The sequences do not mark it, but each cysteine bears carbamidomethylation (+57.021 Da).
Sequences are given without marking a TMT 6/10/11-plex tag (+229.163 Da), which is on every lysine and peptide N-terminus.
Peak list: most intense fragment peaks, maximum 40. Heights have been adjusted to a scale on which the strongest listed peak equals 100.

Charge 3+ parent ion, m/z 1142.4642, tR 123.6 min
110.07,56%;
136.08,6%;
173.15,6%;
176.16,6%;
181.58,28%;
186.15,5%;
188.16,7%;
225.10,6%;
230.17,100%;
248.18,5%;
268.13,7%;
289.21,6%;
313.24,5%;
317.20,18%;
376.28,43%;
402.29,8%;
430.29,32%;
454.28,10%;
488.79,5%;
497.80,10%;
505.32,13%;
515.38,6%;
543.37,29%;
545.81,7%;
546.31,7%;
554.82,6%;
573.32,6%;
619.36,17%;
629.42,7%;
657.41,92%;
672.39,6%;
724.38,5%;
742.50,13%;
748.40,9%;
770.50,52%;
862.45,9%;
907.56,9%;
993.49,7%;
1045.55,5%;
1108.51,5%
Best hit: SLINIHS(ph)NFT(ph)TEES(ph)CDDMNENEK
Certainty: 0.35
Not ruled out: SLINIHS(ph)NFTT(ph)EES(ph)CDDMNENEK, 0.30; SLINIHS(ph)NFT(ph)T(ph)EESCDDMNENEK, 0.20; SLINIHSNFT(ph)T(ph)EES(ph)CDDMNENEK, 0.10
The doubt is over which residue is modified.
From protein: Protein transport protein SEC7, putative (PF3D7_1442900, Q8IL42)
Peaks accounted for (top candidate): 110.07 (imm H); 230.17 (tag ion); 289.21 (a1); 317.20 (b1); 376.28 (y1); 402.29 (a2); 430.29 (b2); 454.28 (b6(2+)); 488.79 (b7-H3PO4(2+)); 505.32 (y2); 515.38 (a3); 543.37 (b3); 545.81 (b8-H3PO4(2+)); 546.31 (b8-H3PO4(2+) 13C); 619.36 (y3); 629.42 (a4); 657.41 (b4); 742.50 (a5); 748.40 (y4); 770.50 (b5); 862.45 (y5); 907.56 (b6); 993.49 (y6); 1108.51 (y7)

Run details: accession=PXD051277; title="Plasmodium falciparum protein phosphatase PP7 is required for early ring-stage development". Species: Plasmodium falciparum 3D7. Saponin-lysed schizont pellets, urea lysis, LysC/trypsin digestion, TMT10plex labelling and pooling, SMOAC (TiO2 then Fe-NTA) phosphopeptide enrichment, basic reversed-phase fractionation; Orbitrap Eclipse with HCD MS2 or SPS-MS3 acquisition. Recorded for this sample: strain: 3D7 DiCre PP7-HA:loxP; material: schizonts (saponin-lysed parasite pellet); medium: RPMI 1640 with Albumax II in human erythrocytes; extract: SMOAC phosphopeptide enrichment, basic reversed-phase fractionation; tmt channels: vehicle (DMSO) vs rapamycin-induced PP7 disruption, 5 each; fraction: fraction 4. Digested with trypsin. Spectra were acquired by HCD fragmentation; the instrument was Orbitrap Eclipse.